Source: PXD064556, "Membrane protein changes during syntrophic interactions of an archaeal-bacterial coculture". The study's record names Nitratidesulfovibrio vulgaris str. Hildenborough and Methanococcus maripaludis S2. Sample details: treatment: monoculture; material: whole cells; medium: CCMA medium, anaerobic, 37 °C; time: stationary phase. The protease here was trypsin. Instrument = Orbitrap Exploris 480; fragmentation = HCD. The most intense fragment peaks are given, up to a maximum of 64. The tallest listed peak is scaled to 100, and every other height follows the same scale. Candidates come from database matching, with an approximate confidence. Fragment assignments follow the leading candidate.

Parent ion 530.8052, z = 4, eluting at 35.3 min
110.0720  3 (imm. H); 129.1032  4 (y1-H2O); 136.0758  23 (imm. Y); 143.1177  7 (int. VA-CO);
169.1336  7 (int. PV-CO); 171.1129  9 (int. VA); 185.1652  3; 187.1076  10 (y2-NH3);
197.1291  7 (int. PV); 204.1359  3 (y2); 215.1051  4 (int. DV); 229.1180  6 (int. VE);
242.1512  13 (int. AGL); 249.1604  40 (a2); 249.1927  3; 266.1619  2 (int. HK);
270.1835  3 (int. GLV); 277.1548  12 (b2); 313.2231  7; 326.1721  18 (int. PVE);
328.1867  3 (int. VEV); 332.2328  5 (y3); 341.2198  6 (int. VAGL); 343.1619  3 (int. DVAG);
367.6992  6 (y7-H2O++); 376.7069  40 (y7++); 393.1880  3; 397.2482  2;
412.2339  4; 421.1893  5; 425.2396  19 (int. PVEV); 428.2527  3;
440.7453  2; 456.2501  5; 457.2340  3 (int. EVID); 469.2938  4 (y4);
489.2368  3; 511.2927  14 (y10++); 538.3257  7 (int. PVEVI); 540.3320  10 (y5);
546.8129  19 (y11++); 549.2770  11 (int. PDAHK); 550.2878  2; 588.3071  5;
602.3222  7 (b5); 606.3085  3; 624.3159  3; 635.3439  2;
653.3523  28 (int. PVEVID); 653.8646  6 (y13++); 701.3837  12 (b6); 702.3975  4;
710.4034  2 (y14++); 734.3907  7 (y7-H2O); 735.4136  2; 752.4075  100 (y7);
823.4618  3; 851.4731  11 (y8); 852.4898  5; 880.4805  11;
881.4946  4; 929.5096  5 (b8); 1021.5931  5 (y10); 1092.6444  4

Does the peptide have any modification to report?
Nope.

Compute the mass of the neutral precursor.
The value is 2119.192 Da, the product of (m/z − 1.00728) and 4.

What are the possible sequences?
YIPVEVIDVAGLVPDAHKGK - 90%

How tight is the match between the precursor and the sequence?
Using the theoretical m/z of 530.7992, one obtains an error of +11.3 ppm.

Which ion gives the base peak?
m/z 752.4075 represents y7, namely the last 7 residues (PDAHKGK), charge 1+.